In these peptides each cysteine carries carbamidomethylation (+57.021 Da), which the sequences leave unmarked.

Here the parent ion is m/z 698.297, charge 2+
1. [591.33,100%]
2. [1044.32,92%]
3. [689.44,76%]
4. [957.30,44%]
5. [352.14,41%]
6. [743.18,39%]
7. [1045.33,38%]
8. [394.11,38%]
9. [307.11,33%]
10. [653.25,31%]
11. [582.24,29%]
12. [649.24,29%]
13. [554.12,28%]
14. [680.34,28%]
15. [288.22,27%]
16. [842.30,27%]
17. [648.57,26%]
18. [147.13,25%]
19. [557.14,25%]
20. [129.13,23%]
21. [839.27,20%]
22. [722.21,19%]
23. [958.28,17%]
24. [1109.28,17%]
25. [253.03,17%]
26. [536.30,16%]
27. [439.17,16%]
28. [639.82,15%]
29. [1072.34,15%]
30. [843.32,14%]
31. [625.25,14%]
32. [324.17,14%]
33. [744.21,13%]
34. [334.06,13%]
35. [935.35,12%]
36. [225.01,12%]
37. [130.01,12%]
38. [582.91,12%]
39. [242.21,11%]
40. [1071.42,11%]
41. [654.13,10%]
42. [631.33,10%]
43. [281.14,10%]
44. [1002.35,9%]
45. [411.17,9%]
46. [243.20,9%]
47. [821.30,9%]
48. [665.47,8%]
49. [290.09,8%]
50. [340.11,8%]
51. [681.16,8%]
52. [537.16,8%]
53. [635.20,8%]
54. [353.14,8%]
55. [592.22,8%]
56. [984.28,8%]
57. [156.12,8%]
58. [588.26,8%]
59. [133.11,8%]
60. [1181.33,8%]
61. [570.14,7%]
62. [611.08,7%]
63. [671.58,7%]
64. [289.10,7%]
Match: VDHSDVGEYSCK - very high, 99%
Mods: only the fixed ones | Chemical formula: C57H86N16O23S | Calculated mass: 1394.5772 Da | Matched intensity: 67% | Bond coverage: 9 of 11 | Organism: Homo sapiens | Neutral mass: 1394.579 Da
Ions assigned: y1-H2O 129.13 | y1 147.13 | y2-NH3 290.09 | y2 307.11 | a3 324.17 | b3-H2O 334.06 | b3 352.14 | b3 M+1 353.14 | y3 394.11 | a4 411.17 | b4 439.17 | b5 554.12 | y4 557.14 | y10^2 591.33 | a6 or b11^2 625.25 | b6-H2O 635.20 | b6 653.25 | b6 M+1 654.13 | precursor-H2O^2 689.44 | y6 743.18 | y6 M+1 744.21 | b8-H2O 821.30 | b8 839.27 | y7 842.30 | y7 M+1 843.32 | y8 957.30 | y8 M+1 958.28 | b9-H2O 984.28 | b9 1002.35 | y9 1044.32 | y9 M+1 1045.33 | b10-H2O 1071.42 | y10 1181.33

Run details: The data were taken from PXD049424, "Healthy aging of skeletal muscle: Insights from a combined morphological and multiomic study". Taxon: Homo sapiens. Sample conditions: material: skeletal muscle biopsy; clinical group: healthy (no neuromuscular disorder); extract: whole tissue protein lysate, tryptic digest. Proteolytic enzyme: trypsin. Acquisition details: instrument Orbitrap Fusion Lumos, fragmentation HCD. Fragments were measured at unit resolution, so match them within 0.5 m/z.